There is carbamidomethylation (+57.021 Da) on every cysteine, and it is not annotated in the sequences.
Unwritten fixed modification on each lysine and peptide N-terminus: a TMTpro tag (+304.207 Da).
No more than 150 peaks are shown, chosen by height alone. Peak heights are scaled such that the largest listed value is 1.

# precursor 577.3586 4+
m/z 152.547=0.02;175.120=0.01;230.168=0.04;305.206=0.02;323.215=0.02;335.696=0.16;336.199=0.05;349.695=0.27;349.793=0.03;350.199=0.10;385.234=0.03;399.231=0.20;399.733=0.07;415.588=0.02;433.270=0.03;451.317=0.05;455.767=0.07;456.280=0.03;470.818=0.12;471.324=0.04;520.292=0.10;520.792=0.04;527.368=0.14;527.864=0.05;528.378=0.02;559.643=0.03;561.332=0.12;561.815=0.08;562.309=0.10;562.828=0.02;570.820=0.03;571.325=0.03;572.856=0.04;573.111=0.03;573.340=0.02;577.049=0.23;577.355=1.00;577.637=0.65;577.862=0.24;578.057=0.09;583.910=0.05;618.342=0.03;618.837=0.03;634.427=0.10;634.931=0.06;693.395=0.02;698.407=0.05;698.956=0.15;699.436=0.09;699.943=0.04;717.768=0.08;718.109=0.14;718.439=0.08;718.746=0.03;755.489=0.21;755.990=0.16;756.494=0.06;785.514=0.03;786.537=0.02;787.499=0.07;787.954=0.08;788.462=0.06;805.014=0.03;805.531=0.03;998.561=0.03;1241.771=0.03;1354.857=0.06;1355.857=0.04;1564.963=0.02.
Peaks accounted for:
- y1, 451.317
- y3^2, 470.818
- y4^2, 527.368
- y5^2, 583.910
- y6^2, 634.427
- y7^2, 698.956
- y8^2, 755.489
- y9^2, 805.014
- b1, 433.270
- b2, 561.332
- b3^2, 349.695
- b4^2, 399.231
- b5^2, 455.767
- b6^2, 520.292
- b7^2, 570.820
- b7-H2O^2, 561.815
- b7-NH3^2, 562.309
- b8-H2O^2, 618.342
- b8-NH3^2, 618.837
- precursor-H2O^4, 572.856
- precursor-NH3^4, 573.111
- b3^2 13C, 350.199
- b4^2 13C, 399.733
- y3^2 13C, 471.324
- b6^2 13C, 520.792
- b7^2 13C, 571.325
- y6^2 13C, 634.931
- y8^2 13C, 755.990
- y8^2 13C2, 756.494
Top hit: QQHVIETLIGKK [0.99]
Mods: only the fixed ones
Molecular formula: C86[13C]21H183N21[15N]6O27
Calculated mass: 2305.4303 Da
Explained intensity: 41%
Backbone bonds with an ion: 10 of 11
Protein match: T-complex protein 1 subunit epsilon (CCT5, P48643)
Species: Homo sapiens
Residues the ladder does not order: G10-K11

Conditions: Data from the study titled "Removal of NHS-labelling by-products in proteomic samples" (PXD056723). The study covers Homo sapiens and Bos taurus. The study develops a post-labelling treatment to reverse over-labelling of serine, threonine and tyrosine residues by NHS-ester isobaric (TMT) reagents, aiming to improve identification and quantitation. A BSA/casein digest was treated with methanol, ammonium hydroxide, hydroxylamine or methylamine, and TMTpro-labelled Expi293 human cell peptides were quenched with Tris, hydroxylamine or methylamine, then pooled and phospho-enriched to test compatibility with phosphopeptides. Digestion protease: trypsin. Instrument: Orbitrap Ascend; fragmentation: HCD.